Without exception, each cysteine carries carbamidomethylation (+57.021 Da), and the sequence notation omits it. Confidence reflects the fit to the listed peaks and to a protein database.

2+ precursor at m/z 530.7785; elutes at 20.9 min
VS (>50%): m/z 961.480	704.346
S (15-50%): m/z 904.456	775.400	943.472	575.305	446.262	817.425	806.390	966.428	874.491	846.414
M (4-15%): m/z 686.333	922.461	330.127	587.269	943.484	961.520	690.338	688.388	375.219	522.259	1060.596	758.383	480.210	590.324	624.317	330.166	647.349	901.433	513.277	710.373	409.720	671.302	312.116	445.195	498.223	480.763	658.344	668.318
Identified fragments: EEA-18 internal 312.12, EEA internal 330.13, SIE internal 330.17, y3 375.22, y4 446.26, p-17^2 522.26, y5 575.31, b7-18 668.32, b7 686.33, y6 704.35, y7 817.43, y8 904.46, y9-18 943.47, y9 961.48
Likeliest peptide: VGSIEEAVEK (prob. 0.99)
Formula: C45H77N11O18 | Backbone bonds with an ion: 7 of 9 | Source protein: ATP synthase subunit beta (atpD, P0ABB6) | Protein positions: 447-456 | Taxon: Escherichia coli | Measured neutral mass: 1059.542 Da | Termini: one end was not made by the enzyme | Stretches of unproven order: V8-K10

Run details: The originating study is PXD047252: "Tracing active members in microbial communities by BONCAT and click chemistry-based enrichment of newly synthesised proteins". The study's record names Saccharomyces cerevisiae and Escherichia coli str. K-12 substr. W3110. Digestion of the proteins employed trypsin. Measured on Bruker Daltonics timsTOF series.